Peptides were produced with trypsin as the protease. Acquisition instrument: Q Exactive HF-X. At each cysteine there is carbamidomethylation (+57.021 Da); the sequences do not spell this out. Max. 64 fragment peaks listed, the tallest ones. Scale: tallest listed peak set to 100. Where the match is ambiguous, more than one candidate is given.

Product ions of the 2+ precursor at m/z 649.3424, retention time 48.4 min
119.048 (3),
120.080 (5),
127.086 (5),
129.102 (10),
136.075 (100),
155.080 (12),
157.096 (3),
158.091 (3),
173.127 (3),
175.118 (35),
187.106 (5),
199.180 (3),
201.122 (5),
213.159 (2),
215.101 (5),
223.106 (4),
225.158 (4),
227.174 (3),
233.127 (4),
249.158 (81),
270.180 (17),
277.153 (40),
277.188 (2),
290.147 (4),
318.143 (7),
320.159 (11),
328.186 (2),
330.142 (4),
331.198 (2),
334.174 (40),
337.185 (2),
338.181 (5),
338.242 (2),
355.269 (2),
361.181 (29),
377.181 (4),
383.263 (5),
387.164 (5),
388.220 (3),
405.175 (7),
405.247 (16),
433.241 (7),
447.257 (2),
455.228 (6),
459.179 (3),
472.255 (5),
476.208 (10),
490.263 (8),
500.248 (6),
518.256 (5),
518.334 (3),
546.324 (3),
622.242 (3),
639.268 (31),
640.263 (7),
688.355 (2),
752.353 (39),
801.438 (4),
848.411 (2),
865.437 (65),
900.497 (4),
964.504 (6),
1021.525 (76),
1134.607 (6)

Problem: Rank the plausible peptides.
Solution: YLGVLLYDADR
Chance of being right: 99%

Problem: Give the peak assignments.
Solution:
imm(Y)	136.08
a2	249.16
y9	1021.53
y7	865.44
b2	277.15
b3	334.17
y6	752.35
y1	175.12
y5	639.27
y3	361.18
internal LGV	270.18
a4	405.25
internal GV-CO	129.10
y4	476.21
b4	433.24
y8	964.50
y10	1134.61
internal LGVL	383.26
y2	290.15
internal LL	227.17
a5	518.33
y4-NH3	459.18
internal LL-CO	199.18
internal GV	157.10
y1-NH3	158.09
y5-NH3	622.24
b5	546.32
internal VL	213.16
y7-NH3	848.41

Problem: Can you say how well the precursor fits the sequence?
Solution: The theoretical value, m/z 649.3430, yields a relative error of -0.9 ppm.